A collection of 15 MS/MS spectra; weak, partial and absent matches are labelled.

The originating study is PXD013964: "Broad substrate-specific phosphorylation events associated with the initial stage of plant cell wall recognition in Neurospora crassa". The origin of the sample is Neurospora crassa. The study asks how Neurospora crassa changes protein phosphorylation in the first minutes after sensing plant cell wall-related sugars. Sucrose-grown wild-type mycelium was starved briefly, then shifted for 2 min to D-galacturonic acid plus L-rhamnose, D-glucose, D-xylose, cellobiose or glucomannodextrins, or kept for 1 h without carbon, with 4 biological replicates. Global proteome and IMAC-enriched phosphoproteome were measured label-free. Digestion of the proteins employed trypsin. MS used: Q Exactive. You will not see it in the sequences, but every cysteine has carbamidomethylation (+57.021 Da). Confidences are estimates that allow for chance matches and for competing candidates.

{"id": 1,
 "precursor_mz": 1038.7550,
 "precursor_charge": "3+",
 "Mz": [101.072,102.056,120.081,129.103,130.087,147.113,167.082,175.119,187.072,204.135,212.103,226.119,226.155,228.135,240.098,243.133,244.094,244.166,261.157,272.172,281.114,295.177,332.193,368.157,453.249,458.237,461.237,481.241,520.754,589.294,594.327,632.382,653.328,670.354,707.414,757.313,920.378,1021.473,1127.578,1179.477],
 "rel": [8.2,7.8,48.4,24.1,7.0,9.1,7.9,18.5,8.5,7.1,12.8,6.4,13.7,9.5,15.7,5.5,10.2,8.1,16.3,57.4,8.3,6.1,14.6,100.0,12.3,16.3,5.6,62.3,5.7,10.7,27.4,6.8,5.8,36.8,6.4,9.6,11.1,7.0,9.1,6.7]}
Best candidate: [Gln->pyro-Glu]-QQQLLLEAAGGEDGEDAEMQYDS[Phospho]DGEPR (90%)
Matched peaks: 101.072 -> Imm-Q; 102.056 -> Imm-E; 175.119 -> y1; 187.072 -> int. GE; 212.103 -> a2; 240.098 -> b2; 243.133 -> int. LE; 244.094 -> int. GGE; 272.172 -> y2; 368.157 -> b3; 453.249 -> a4; 458.237 -> y4; 481.241 -> b4; 594.327 -> b5; 707.414 -> b6; 757.313 -> y7-H3PO4; 920.378 -> y8-H3PO4; 1179.477 -> y10-H3PO4

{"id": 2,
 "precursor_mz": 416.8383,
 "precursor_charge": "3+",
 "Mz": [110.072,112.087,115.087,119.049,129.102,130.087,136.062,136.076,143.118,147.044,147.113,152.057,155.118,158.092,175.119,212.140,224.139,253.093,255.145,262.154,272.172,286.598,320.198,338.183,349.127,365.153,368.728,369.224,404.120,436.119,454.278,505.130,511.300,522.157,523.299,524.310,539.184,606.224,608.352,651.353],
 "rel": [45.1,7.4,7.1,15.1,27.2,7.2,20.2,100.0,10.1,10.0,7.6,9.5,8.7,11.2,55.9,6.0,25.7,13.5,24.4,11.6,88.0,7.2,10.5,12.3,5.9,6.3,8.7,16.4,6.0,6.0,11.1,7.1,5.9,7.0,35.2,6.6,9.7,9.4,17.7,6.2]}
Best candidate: NDHDGASS[Phospho]LPR (60%); alternatively NDHDGAS[Phospho]SLPR (30%)
The peaks do not settle the modification site.
Matched peaks (best match): 110.072 -> Imm-H; 112.087 -> Imm-R-NH3; 158.092 -> y1-NH3; 175.119 -> y1; 255.145 -> y2-NH3; 272.172 -> y2; 349.127 -> b7^2+; 454.278 -> y4-H3PO4; 522.157 -> b5-NH3; 539.184 -> b5

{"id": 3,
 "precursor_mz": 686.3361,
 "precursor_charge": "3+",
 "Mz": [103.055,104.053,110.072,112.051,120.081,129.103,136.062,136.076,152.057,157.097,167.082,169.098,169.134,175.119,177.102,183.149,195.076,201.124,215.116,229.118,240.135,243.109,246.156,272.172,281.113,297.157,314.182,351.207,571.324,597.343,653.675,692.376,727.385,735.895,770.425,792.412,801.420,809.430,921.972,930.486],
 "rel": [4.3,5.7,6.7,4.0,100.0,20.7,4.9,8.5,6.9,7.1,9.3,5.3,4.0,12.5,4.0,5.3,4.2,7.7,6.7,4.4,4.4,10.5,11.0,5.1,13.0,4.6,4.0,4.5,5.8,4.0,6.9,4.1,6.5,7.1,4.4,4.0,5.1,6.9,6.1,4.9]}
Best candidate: VGGGAFSATGLRDS[Phospho]LRGEAR (80%); alternatively VGGGAFSAT[Phospho]GLRDSLRGEAR (10%)
The peaks do not settle the modification site.
Matched peaks (best match): 120.081 -> Imm-F; 129.103 -> a2; 157.097 -> b2; 175.119 -> y1; 243.109 -> int. GGGA; 246.156 -> y2; 351.207 -> y6^2+; 653.675 -> p-H3PO4^3+; 692.376 -> y13-H3PO4^2+; 735.895 -> y14-H3PO4^2+; 770.425 -> y7-H3PO4; 809.430 -> y15-H3PO4^2+; 930.486 -> y19-H3PO4^2+

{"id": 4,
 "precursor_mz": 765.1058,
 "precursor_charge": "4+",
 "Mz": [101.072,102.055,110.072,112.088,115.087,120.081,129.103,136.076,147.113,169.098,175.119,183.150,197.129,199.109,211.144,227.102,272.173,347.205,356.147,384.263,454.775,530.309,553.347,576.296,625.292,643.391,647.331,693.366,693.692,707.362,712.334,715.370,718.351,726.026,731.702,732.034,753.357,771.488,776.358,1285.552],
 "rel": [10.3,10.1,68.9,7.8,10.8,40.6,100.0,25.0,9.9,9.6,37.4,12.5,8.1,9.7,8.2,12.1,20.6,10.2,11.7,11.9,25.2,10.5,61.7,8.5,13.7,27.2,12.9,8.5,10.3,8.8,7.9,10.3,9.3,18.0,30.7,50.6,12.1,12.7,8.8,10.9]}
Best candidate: no peptide assigned

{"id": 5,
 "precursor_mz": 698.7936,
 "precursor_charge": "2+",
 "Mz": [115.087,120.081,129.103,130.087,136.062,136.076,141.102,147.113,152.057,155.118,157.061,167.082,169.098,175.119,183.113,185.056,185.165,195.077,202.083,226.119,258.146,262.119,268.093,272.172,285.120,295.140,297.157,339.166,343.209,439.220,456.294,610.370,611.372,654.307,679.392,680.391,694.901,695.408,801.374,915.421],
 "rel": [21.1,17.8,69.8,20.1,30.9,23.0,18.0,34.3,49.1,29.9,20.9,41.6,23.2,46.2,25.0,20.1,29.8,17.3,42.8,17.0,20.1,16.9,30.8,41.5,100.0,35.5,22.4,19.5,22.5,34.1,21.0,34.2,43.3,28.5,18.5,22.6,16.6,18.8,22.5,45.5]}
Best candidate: SNT[Phospho]VNFSQYEK (99%)
Matched peaks: 120.081 -> Imm-F; 129.103 -> y1-H2O; 130.087 -> y1-NH3; 136.076 -> Imm-Y; 147.113 -> y1; 185.056 -> b2-NH3; 202.083 -> b2; 258.146 -> y2-H2O; 285.120 -> b3-H3PO4; 439.220 -> y3; 654.307 -> y5; 801.374 -> y6; 915.421 -> y7

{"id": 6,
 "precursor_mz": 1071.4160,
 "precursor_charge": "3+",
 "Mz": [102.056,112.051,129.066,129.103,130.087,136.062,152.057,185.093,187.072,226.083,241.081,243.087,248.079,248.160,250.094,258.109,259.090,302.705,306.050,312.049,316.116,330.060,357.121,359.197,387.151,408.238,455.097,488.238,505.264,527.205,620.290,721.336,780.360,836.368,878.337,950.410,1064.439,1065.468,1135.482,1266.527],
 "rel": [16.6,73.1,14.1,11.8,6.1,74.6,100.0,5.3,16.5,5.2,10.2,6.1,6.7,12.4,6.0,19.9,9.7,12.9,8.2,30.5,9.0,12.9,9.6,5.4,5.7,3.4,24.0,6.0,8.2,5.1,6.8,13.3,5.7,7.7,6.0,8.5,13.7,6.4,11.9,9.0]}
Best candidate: AGEEGTDT[Phospho]PRAT[Phospho]QEDVEMANNDTDQETK (40%); alternatively AGEEGT[Phospho]DT[Phospho]PRATQEDVEMANNDTDQETK (35%); alternatively AGEEGT[Phospho]DTPRAT[Phospho]QEDVEMANNDTDQETK (10%)
The peaks do not settle the modification site.
Matched peaks (best match): 102.056 -> Imm-E; 129.066 -> b2; 129.103 -> y1-H2O; 130.087 -> y1-NH3; 248.160 -> y2; 258.109 -> b3; 316.116 -> int. GEE; 359.197 -> y3-H2O; 387.151 -> b4; 488.238 -> y4-NH3; 505.264 -> y4; 527.205 -> b6-H2O; 620.290 -> y5; 721.336 -> y6; 836.368 -> y7; 950.410 -> y8; 1064.439 -> y9; 1135.482 -> y10; 1266.527 -> y11

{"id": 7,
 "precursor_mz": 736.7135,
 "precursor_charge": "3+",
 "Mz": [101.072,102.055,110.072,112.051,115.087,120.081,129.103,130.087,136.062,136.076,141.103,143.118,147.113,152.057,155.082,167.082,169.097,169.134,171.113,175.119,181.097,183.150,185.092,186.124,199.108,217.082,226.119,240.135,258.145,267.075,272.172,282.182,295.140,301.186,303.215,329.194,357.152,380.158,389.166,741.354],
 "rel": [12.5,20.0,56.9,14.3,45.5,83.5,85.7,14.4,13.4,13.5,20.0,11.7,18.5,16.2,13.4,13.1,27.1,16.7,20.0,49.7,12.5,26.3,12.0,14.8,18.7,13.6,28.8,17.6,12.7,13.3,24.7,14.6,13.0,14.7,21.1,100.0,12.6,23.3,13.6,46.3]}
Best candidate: KGASSVSAVAVS[Phospho]VALQDEKPGK (40%); alternatively KGASS[Phospho]VSAVAVSVALQDEKPGK (5%); alternatively KGASSVS[Phospho]AVAVSVALQDEKPGK (5%); alternatively KGAS[Phospho]SVSAVAVSVALQDEKPGK (5%)
The peaks do not settle the modification site.
Matched peaks (best match): 101.072 -> Imm-Q; 102.055 -> Imm-E; 120.081 -> b3-H2O^2+; 129.103 -> y1-H2O; 130.087 -> y1-NH3; 147.113 -> y1; 169.097 -> b2-NH3; 186.124 -> b2; 240.135 -> b3-NH3; 301.186 -> y3

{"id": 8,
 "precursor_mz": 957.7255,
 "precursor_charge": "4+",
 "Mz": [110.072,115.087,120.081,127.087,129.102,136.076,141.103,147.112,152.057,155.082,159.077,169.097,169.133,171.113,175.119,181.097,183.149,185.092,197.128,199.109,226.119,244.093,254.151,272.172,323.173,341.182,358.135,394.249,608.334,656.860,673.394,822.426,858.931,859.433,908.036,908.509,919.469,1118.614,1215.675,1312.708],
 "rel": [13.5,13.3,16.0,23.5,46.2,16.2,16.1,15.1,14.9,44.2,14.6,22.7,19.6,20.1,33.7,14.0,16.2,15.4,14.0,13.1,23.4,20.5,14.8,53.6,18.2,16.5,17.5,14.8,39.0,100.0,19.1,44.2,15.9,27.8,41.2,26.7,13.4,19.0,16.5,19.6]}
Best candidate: unassigned

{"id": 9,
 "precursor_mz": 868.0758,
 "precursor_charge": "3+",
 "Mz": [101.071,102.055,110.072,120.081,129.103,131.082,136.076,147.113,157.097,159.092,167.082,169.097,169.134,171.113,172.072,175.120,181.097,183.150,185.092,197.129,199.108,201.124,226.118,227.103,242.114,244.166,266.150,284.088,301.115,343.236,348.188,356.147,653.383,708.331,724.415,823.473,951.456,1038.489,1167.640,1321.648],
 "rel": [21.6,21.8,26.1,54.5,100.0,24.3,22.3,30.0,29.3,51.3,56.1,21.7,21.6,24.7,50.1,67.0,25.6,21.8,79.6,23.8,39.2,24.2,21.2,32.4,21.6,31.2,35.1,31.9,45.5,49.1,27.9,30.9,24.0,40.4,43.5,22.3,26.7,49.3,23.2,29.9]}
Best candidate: WGAKS[Phospho]PTLSATTPSVSGSVSSWSNK (60%); alternatively WGAKSPTLSATT[Phospho]PSVSGSVSSWSNK (10%); alternatively WGAKSPT[Phospho]LSATTPSVSGSVSSWSNK (5%); alternatively WGAKSPTLS[Phospho]ATTPSVSGSVSSWSNK (5%)
The peaks do not settle the modification site.
Matched peaks (best match): 129.103 -> y1-H2O; 131.082 -> y2^2+; 147.113 -> y1; 159.092 -> Imm-W; 348.188 -> y3; 708.331 -> y6; 951.456 -> y9; 1038.489 -> y10; 1321.648 -> y13

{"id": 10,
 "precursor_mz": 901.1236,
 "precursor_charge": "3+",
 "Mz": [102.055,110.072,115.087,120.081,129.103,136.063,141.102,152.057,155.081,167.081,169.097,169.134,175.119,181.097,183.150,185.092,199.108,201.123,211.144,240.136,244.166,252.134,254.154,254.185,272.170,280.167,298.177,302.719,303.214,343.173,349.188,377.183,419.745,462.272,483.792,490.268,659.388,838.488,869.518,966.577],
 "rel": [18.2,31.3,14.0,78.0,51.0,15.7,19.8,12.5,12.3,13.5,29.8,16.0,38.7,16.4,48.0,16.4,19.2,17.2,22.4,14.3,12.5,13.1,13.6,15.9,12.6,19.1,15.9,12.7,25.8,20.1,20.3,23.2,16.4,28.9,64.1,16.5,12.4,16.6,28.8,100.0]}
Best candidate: EPAPLSLFDGS[Phospho]PTTELPPIQLDRK (35%); alternatively EPAPLSLFDGSPTT[Phospho]ELPPIQLDRK (10%); alternatively EPAPLSLFDGSPT[Phospho]TELPPIQLDRK (5%); alternatively EPAPLS[Phospho]LFDGSPTTELPPIQLDRK (5%)
The peaks do not settle the modification site.
Matched peaks (best match): 102.055 -> a1; 120.081 -> Imm-F; 129.103 -> y1-H2O; 199.108 -> a2; 280.167 -> int. PLS-H2O; 298.177 -> int. PLS; 303.214 -> y2; 377.183 -> b4-H2O; 483.792 -> y8^2+; 490.268 -> b5-H2O; 659.388 -> y5; 869.518 -> y7; 966.577 -> y8

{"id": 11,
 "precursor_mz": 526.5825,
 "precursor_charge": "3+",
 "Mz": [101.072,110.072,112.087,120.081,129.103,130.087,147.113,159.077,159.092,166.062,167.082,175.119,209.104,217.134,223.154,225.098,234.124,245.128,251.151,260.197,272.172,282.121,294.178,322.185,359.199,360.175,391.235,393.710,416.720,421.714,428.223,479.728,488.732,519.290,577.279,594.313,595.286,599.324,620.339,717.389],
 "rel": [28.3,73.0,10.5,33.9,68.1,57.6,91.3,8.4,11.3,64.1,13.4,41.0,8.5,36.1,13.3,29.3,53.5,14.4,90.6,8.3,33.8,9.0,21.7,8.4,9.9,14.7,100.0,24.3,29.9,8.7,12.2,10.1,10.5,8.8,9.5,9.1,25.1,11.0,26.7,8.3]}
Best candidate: IHADGTVS[Phospho]PTQPFK (99%)
Matched peaks: 101.072 -> Imm-Q; 110.072 -> Imm-H; 120.081 -> Imm-F; 129.103 -> y1-H2O; 130.087 -> y1-NH3; 147.113 -> y1; 159.077 -> int. GT; 209.104 -> int. HA; 217.134 -> int. PF-CO; 223.154 -> a2; 245.128 -> int. PF; 251.151 -> b2; 294.178 -> y2; 322.185 -> b3; 359.199 -> y6^2+; 391.235 -> y3; 393.710 -> y7-H3PO4^2+; 519.290 -> y4; 577.279 -> b6-H2O; 595.286 -> b6; 620.339 -> y5; 717.389 -> y6

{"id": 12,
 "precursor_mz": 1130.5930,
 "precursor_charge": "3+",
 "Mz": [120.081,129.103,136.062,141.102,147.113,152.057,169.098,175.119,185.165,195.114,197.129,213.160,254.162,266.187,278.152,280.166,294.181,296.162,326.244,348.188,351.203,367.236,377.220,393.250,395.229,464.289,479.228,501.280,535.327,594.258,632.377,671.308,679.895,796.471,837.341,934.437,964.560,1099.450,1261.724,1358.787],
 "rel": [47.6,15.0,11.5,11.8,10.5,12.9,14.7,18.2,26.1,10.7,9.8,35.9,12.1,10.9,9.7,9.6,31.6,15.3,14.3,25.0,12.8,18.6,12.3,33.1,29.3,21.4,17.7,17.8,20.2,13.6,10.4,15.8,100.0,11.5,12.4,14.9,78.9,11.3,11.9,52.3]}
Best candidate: RPSSENPPS[Phospho]PTVPAPPVVAAPPTVPAPVVPASAR (80%); alternatively RPSSENPPSPT[Phospho]VPAPPVVAAPPTVPAPVVPASAR (5%)
The peaks do not settle the modification site.
Matched peaks (best match): 175.119 -> y1; 254.162 -> b2; 278.152 -> int. PPT-H2O; 294.181 -> int. PPV; 296.162 -> int. PPT; 367.236 -> int. PVVA; 393.250 -> int. PPVV; 395.229 -> int. PTVP; 464.289 -> int. PPVVA; 501.280 -> y5; 535.327 -> int. PPVVAA; 671.308 -> b6; 679.895 -> y14^2+; 796.471 -> y8; 934.437 -> b9-H3PO4; 964.560 -> y10; 1261.724 -> y13; 1358.787 -> y14

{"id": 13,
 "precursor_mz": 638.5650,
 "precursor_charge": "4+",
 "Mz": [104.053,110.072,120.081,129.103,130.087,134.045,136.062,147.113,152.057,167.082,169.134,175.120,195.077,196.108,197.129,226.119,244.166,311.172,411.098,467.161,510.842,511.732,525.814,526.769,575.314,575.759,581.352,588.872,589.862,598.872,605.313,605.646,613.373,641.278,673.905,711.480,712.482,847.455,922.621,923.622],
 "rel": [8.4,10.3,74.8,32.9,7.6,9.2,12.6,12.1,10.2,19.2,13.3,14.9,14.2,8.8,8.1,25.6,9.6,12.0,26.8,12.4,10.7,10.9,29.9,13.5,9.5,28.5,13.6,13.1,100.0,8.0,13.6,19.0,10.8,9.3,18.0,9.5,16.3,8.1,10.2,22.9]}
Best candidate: RRQSS[Phospho]AAGQAGMPVNLSGTGLTSPK (45%); alternatively RRQS[Phospho]SAAGQAGMPVNLSGTGLTSPK (45%)
The peaks do not settle the modification site.
Matched peaks (best match): 104.053 -> Imm-M; 129.103 -> y1-H2O; 130.087 -> y1-NH3; 147.113 -> y1; 244.166 -> y2; 511.732 -> b9^2+; 526.769 -> b11-H3PO4^2+; 575.759 -> b11^2+; 641.278 -> b12^2+; 847.455 -> y9

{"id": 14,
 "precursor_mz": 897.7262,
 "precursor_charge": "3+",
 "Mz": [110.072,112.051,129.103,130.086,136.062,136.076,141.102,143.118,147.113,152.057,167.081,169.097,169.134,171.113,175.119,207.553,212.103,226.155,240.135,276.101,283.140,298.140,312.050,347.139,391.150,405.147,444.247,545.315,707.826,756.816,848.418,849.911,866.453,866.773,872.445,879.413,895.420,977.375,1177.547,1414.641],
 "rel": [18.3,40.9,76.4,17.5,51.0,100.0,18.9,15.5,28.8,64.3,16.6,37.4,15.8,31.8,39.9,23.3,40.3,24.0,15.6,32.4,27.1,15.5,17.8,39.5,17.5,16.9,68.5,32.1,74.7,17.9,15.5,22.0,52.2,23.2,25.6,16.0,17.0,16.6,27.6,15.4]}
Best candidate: M[Oxidation]QAST[Phospho]PPPAYSSVTPNASSNYPAEK (55%); alternatively M[Oxidation]QAS[Phospho]TPPPAYSSVTPNASSNYPAEK (15%); alternatively M[Oxidation]QASTPPPAYSSVT[Phospho]PNASSNYPAEK (10%)
The peaks do not settle the modification site.
Matched peaks (best match): 129.103 -> y1-H2O; 130.086 -> y1-NH3; 136.076 -> Imm-Y; 147.113 -> y1; 212.103 -> b2-CH4SO; 276.101 -> b2; 283.140 -> b3-CH4SO; 298.140 -> int. PAE; 347.139 -> b3; 444.247 -> y4; 879.413 -> b9-H3PO4; 895.420 -> y8; 977.375 -> b9; 1177.547 -> y11

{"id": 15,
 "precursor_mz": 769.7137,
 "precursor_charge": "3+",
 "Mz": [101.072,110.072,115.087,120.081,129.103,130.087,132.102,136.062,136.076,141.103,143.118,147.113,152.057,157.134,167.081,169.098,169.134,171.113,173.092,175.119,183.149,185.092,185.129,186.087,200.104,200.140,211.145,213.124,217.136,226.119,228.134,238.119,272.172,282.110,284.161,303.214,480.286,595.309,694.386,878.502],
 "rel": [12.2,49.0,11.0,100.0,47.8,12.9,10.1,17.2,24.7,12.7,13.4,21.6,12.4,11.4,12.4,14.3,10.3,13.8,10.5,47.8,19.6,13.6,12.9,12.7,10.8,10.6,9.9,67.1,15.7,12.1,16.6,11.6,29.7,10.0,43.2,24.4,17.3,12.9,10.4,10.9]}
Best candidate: [Acetyl]-AVATPDS[Phospho]PAGQIAQALVDFSVK (75%); alternatively [Acetyl]-AVAT[Phospho]PDSPAGQIAQALVDFSVK (15%)
The peaks do not settle the modification site.
Matched peaks (best match): 101.072 -> Imm-Q; 120.081 -> Imm-F; 129.103 -> y1-H2O; 130.087 -> y1-NH3; 147.113 -> y1; 185.129 -> a2; 213.124 -> b2; 226.119 -> int. PAG; 284.161 -> b3; 480.286 -> y4; 595.309 -> y5; 694.386 -> y6; 878.502 -> y8